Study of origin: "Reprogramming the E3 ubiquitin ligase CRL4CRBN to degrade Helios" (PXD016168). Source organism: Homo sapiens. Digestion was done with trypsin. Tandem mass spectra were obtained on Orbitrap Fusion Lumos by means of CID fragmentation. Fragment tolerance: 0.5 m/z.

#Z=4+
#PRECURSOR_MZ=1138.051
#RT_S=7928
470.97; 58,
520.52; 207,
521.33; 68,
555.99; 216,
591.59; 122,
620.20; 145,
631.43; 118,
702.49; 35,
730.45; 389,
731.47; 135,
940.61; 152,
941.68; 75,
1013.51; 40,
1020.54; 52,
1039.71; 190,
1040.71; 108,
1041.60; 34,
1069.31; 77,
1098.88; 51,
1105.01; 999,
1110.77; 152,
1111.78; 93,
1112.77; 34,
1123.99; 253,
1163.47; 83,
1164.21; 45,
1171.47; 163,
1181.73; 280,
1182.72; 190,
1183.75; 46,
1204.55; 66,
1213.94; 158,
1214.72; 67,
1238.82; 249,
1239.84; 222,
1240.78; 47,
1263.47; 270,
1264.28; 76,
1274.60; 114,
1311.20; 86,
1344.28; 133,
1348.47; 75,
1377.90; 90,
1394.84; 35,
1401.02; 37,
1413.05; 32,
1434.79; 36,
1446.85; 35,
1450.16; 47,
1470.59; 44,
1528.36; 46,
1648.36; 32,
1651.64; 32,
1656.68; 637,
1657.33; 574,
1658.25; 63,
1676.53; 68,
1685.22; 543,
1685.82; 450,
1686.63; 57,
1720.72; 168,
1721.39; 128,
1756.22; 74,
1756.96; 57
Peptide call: (tmt)-EGTNVPLVAAGPC(cam)DDEGIVTSTGAK(tmt)EEDEEGEDVVTSTGR (90%)
Molecular formula: C182[13C]8H308N48[15N]2O76S
Bonds covered: 15 of 39
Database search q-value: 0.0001
Organism: Homo sapiens
Observed mass: 4548.175 Da
Residues the ladder does not order: E1-N4, P6-L7, P12-D15, G17-I18, S21-T22, G23-K25, E26-E30, G31-R40
Ion assignments: 520.52 is b8++ | 555.99 is b9++ | 591.59 is b10++ | 631.43 is b4 | 730.45 is b5 | 731.47 is b5 M+1 | 940.61 is b7 | 941.68 is b7 M+1 | 1020.54 is y10 | 1039.71 is b8 | 1040.71 is b8 M+1 | 1069.31 is y18++ | 1110.77 is b9 | 1111.78 is b9 M+1 | 1163.47 is y20++ | 1181.73 is b10 | 1182.72 is b10 M+1 | 1213.94 is y21++ | 1238.82 is b11 | 1239.84 is b11 M+1 | 1263.47 is y22++ | 1348.47 is y24++ | 1413.05 is y25++ | 1651.64 is y15 | 1656.68 is y29++ | 1685.22 is y30++ | 1720.72 is y31++